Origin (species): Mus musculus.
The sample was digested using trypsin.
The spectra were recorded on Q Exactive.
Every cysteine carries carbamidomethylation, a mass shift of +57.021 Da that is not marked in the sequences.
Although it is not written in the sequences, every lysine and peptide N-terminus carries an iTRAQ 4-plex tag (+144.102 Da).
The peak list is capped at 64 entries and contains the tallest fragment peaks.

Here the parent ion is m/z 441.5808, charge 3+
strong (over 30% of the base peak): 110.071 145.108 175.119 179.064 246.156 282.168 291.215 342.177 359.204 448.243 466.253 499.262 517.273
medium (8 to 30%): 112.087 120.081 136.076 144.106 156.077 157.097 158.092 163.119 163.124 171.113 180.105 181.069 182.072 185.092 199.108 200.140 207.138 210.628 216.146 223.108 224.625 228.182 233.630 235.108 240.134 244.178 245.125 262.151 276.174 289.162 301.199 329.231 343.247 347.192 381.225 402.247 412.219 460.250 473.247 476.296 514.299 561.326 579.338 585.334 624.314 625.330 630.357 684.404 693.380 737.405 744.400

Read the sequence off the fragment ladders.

In neutral form, the 3+ precursor at m/z 441.5808 has a mass of 1321.721 Da.

y fragments, read from the C-terminus, starting with one water and one proton (19.018):
y1 175.119: +156.101 = R
y2 262.151: +87.032 = S
y3 359.204: +97.053 = P
y4 460.250: +101.046 = T
y5 517.273: +57.023 = G
y6 630.357: +113.084 = L/I
y7 744.400: +114.043 = N
What is left from the last y ion to MH+: 578.33 = a gap (residues unknown)

b fragments, read from the N-terminus, starting with one proton (1.007):
b1 282.168: +281.161 = H with the terminal +144.10
b3 466.253: +184.085 = a gap consistent with P + S
b4 579.338: +113.085 = L/I
b5 693.380: +114.042 = N

Partial sequence: H[gap 184.085]LNLGTPSR. Mass does not tell L from I, so L stands for either.

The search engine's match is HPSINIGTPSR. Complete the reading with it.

PS accounts for the 184.085 gap (calc. 184.085).
Whole peptide: calculated 1321.722 Da, measured 1321.721.

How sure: confident
Identified fragments: imm. H = 110.071 | imm. R-17 = 112.087 | cleaved tag = 145.108 | internal-PS-28 = 157.097 | y1-17 = 158.092 | internal-IG = 171.113 | y1 = 175.119 | y3(2+) = 180.105 | internal-PS = 185.092 | internal-TP = 199.108 | b3-18(2+) = 224.625 | b3(2+) = 233.630 | y2-17 = 245.125 | y2 = 262.151 | b1 = 282.168 | y3-17 = 342.177 | b5(2+) = 347.192 | y3 = 359.204 | internal-PSIN = 412.219 | b3-18 = 448.243 | y4 = 460.250 | b3 = 466.253 | y5-18 = 499.262 | y5 = 517.273 | b4-18 = 561.326 | b4 = 579.338 | y6 = 630.357 | b5 = 693.380 | y7 = 744.400